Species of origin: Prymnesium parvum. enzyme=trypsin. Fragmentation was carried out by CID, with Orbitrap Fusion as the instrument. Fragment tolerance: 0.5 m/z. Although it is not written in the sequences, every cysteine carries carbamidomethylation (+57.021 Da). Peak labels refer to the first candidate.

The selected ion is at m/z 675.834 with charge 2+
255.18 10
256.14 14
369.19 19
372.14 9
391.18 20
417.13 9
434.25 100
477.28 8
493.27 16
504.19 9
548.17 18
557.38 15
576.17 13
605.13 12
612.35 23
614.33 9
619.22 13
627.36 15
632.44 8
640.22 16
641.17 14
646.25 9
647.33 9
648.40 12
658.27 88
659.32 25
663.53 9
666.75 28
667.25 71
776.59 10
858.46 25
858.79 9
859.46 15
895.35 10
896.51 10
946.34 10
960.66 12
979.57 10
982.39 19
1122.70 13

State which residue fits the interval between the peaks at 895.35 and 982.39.
The residue mass of serine (S) is 87.03, which matches the gap of 87.04.

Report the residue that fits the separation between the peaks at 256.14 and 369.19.
Measured gap 113.05 versus residue mass 113.08: a match to leucine or isoleucine (L/I).

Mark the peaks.
391.18 y3
576.17 y5
647.33 y6
895.35 y8
982.39 y9
548.17 y10^2
640.22 y12^2
256.14 b3
369.19 b4
557.38 b6
666.75 prec-18^2

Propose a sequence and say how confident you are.
AALLSTM[Oxidation]AGQSER
ID confidence: confident

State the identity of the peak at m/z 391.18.
m/z 391.18 = y3; the last 3 residues (SER), charge 1+.

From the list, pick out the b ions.
b3, b4 and b6.

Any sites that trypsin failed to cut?
No site was missed.